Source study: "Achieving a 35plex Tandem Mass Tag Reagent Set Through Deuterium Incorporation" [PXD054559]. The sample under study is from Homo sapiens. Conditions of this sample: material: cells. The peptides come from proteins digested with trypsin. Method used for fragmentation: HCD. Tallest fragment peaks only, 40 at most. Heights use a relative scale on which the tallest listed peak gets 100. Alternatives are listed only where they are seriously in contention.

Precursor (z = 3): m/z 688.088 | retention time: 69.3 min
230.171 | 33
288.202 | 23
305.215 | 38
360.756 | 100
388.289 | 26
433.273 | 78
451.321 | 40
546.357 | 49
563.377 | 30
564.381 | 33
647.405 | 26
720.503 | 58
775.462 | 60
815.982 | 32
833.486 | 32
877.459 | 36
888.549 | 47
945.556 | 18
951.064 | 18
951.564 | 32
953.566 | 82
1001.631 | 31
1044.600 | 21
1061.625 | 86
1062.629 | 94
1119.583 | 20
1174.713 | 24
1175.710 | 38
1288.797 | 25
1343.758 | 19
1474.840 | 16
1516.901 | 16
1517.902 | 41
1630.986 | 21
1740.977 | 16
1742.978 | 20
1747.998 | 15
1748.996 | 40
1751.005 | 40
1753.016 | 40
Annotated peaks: 451.321 y1 +K(tmtpro); 720.503 y3 +LR; 360.756 y3²⁺; 1061.625 y6 +PED; 1174.713 y7 +L; 1516.901 y10 +TQL; 433.273 b1 +(tmtpro)-Q; 546.357 b2 +I; 647.405 b3 +T; 775.462 b4 +Q; 888.549 b5 +L; 1001.631 b6 +L; 1044.600 y6-NH3; 305.215 intact tag; 1062.629 y6+i
Putative peptide: (tmtpro)-QITQLLPEDLRK(tmtpro)
Certainty: 99%
Calculated mass: 2061.2443 Da
Explained intensity: 51%
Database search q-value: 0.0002
From protein: 5'-deoxynucleotidase HDDC2 (HDDC2, Q7Z4H3)
Residues: 108-119
Precursor neutral mass: 2061.242 Da